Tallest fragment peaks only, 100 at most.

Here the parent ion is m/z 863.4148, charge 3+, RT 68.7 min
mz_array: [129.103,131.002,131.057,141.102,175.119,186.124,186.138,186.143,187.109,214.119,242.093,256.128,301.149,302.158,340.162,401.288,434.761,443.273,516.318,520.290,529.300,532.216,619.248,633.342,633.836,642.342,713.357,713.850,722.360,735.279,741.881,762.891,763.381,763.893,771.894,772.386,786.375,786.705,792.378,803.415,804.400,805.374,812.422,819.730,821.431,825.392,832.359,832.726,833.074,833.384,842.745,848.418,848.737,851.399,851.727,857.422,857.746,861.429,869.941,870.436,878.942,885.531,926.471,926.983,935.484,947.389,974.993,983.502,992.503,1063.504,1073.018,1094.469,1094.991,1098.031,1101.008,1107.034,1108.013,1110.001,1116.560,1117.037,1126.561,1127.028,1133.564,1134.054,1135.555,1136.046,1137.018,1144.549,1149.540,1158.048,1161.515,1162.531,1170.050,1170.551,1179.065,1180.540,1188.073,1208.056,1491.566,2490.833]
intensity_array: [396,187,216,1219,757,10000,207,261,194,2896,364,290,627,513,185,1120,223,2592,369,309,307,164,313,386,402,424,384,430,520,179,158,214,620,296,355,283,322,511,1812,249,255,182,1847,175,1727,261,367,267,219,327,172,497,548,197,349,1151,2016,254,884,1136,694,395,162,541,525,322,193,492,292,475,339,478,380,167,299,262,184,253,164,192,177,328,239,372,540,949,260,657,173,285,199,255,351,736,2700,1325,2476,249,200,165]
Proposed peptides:
#1 [+57.0215]-GVSGSC[+57.0215]NIDVVC[+57.0215]PEGDGRRDIIR: leaning, 75%
Measured neutral mass: 2587.223 Da
What each peak is: y(1) (175.119), a(2) (186.124), int VS (187.109), b(2) (214.119), b(3) (301.149), b(4)-H2O (340.162), y(3) (401.288), y(7)-NH3++ (434.761), y(7)++ (443.273), y(4) (516.318), y(9)-H2O++ (520.290), y(9)++ (529.300), y(11)-H2O++ (633.342), y(11)-NH3++ (633.836), y(11)++ (642.342), y(12)-H2O++ (713.357), y(12)-NH3++ (713.850), y(12)++ (722.360), y(13)-H2O++ (762.891), y(13)-NH3++ (763.381), y(13)++ (771.894), y(21)+++ (792.378), y(14)-H2O++ (812.422), y(14)++ (821.431), b(8) (832.359), parent-H2O+++ (857.422), parent-NH3+++ (857.746), y(15)-H2O++ (869.941), y(15)-NH3++ (870.436), y(15)++ (878.942), y(7) (885.531), y(16)-H2O++ (926.471), y(16)-NH3++ (926.983), y(16)++ (935.484), b(9) (947.389), y(17)-H2O++ (983.502), y(17)++ (992.503), y(18)-H2O++ (1063.504), b(20)++ (1094.469), y(19)-H2O++ (1107.034), y(20)-H2O++ (1135.555), y(20)-NH3++ (1136.046), y(20)++ (1144.549), y(21)-H2O++ (1179.065), y(21)++ (1188.073)

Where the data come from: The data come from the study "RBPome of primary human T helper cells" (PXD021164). Derived from Homo sapiens. The sample: material: CD4+ T helper cells (TH0 culture); treatment: no UV crosslinking; extract: oligo-dT RNA interactome capture eluate, RNase treated. The proteins underwent trypsin digestion. Instrument used: Q Exactive HF. Fragmentation used: HCD.